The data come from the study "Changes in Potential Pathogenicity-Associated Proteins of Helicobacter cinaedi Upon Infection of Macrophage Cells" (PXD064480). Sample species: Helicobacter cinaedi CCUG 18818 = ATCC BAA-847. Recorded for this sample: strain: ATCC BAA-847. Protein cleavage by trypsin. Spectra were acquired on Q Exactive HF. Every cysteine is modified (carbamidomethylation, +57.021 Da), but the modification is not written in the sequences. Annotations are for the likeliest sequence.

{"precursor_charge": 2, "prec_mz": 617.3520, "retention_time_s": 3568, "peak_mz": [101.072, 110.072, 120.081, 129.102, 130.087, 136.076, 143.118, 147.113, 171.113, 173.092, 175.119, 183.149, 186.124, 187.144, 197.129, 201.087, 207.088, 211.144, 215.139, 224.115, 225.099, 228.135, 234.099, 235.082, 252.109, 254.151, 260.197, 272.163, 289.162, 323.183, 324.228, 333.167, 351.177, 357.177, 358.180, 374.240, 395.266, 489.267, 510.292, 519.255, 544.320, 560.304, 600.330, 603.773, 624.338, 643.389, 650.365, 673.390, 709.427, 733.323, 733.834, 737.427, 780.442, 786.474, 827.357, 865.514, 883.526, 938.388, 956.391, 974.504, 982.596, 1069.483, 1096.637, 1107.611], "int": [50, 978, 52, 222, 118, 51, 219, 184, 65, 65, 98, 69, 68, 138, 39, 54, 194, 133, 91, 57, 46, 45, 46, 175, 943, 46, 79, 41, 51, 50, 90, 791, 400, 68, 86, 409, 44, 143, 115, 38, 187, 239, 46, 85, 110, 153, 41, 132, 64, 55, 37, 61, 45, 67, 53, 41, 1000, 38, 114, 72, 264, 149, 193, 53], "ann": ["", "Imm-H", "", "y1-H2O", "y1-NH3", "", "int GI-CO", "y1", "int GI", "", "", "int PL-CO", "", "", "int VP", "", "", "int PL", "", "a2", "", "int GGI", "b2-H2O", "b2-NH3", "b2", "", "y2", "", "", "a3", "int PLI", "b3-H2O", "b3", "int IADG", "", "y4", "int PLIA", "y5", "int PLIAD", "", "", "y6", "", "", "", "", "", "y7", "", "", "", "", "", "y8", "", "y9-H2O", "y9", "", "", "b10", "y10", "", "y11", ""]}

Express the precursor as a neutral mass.
1232.689 Da, found by subtracting 1.00728 from the m/z and multiplying the difference by 2.

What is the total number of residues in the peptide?
Length: 12 residues.

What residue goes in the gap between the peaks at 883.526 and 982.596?
They sit 99.070 apart, and that matches valine (V) (residue mass 99.068).

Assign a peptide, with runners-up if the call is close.
HNVPLIADGGIK
Estimated confidence: near certain, 99%

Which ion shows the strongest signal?
Assignment for m/z 883.526: y9, i.e. the last 9 residues (PLIADGGIK), charge 1+.

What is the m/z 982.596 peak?
m/z 982.596 is due to y10, that is, the last 10 residues (VPLIADGGIK), charge 1+.